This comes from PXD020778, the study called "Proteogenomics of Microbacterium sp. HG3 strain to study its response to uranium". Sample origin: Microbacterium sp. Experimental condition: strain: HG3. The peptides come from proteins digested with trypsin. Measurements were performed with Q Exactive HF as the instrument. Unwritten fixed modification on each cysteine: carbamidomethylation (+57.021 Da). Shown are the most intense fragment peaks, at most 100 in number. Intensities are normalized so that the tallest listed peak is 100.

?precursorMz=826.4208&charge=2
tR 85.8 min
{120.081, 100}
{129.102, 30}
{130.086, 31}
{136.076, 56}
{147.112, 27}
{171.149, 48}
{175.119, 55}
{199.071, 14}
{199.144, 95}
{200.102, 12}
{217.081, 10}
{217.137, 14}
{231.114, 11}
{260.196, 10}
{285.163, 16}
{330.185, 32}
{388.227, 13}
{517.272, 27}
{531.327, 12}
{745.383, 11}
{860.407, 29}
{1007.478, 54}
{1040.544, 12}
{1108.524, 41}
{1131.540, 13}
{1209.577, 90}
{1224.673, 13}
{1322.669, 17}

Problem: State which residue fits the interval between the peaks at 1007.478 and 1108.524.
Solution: Gap: 101.046 | Match: threonine (T) | Residue mass: 101.048

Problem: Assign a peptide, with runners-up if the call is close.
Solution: {"VVMLTTFDLDEAAAR": "99%"}

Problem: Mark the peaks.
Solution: [(120.081, "immonium F"), (199.144, "b2+"), (1209.577, "y11+"), (175.119, "y1+"), (1007.478, "y9+"), (171.149, "a2+"), (1108.524, "y10+"), (330.185, "b3+"), (860.407, "y8+"), (517.272, "y5+"), (1322.669, "y12+"), (388.227, "y4+"), (745.383, "y7+"), (231.114, "int VM")]

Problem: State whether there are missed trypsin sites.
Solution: It has none.

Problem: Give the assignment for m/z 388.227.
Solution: You are looking at y4+ at m/z 388.227, which corresponds to the last 4 residues (AAAR), charge 1+.

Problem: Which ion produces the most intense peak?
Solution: The ion immonium F accounts for m/z 120.081: the immonium ion of phenylalanine.

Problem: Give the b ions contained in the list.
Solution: b2 and b3.